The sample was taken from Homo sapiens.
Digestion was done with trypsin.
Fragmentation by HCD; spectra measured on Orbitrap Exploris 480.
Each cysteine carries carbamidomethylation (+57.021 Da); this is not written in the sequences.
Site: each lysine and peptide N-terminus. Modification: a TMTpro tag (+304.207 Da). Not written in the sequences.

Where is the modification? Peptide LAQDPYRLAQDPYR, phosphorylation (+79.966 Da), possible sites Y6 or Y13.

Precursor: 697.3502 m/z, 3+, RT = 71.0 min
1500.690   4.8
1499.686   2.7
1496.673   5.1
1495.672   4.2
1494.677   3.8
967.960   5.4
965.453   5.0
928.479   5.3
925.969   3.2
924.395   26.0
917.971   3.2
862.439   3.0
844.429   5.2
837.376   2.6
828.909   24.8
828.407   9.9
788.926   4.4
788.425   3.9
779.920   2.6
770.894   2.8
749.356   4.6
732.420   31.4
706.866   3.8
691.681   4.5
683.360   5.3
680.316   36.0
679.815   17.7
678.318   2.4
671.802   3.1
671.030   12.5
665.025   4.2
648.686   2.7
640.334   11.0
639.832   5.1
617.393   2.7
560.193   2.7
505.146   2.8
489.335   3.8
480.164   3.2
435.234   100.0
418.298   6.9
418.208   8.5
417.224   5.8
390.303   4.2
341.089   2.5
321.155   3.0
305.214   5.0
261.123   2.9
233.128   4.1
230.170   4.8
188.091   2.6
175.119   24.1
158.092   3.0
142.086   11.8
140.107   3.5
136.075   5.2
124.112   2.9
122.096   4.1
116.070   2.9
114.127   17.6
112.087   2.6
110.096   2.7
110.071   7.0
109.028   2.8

The modification resides on Y6; written in full, LAQDPY[+79.9663]RLAQDPYR. Y6 accounts for y3 at 435.234, y6 at 749.356 and b11(2+) at 828.407, which Y13 cannot do.

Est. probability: 99%
Ions assigned: 112.087 Imm-R-NH3; 136.075 Imm-Y; 158.092 y1-NH3; 175.119 y1; 233.128 int. PY-CO; 261.123 int. PY; 305.214 cleaved tag; 321.155 y2-NH3; 341.089 int. PY[+79.9663]; 390.303 a1; 417.224 y3-H2O; 418.208 y3-NH3; 418.298 b1; 435.234 y3; 489.335 b2; 617.393 b3; 678.318 y5; 679.815 y10(2+); 691.681 p-NH3(3+); 706.866 b9(2+); 732.420 b4; 749.356 y6; 770.894 b10(2+); 828.407 b11(2+); 844.429 y7-H2O; 862.439 y7